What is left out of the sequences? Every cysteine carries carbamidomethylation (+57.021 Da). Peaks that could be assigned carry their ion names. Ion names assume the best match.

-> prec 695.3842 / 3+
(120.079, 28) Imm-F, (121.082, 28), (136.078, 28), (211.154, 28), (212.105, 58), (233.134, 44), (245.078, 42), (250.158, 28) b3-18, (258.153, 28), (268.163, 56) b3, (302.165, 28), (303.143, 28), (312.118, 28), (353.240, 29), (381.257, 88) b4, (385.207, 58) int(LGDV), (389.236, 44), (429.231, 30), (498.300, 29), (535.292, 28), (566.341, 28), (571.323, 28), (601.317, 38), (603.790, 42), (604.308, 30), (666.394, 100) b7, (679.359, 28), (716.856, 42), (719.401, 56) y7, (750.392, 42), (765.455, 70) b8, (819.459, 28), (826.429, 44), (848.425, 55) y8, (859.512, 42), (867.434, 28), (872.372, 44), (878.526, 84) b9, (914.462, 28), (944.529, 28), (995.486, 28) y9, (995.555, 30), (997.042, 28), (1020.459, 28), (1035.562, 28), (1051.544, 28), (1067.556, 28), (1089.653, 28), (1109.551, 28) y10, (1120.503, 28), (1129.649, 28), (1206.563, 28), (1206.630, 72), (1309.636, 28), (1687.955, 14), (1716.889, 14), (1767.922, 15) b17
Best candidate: PGILLGDVLPNFEAETTIGK
Assignment confidence: 99%
Also possible: -
Modifications: none; Molecular formula: C95H154N22O30; Calculated mass: 2083.1201 Da; Intensity explained: 33%; Neutral mass: 2083.131 Da; Order taken from the database: P1-I3, L5-D7, A14-T17, I18-K20

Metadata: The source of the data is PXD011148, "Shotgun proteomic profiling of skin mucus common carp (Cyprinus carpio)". Source species: Cyprinus carpio. Mucus solubilized in urea/thiourea/CHAPS lysis buffer, sonicated; 1D SDS-PAGE, silver staining, in-gel trypsin digestion; nano-LC on a 25 cm PepMap C18 column, TripleTOF 5600+ with IDA library runs and SWATH quantification. Sample conditions: material: skin mucus; treatment: Ichthyophthirius multifiliis exposure by cohabitation; time: 1 day post-exposure; group: exposed 1 day. The protein sample was treated with trypsin for digestion. Measurements were performed with TripleTOF 5600 as the instrument.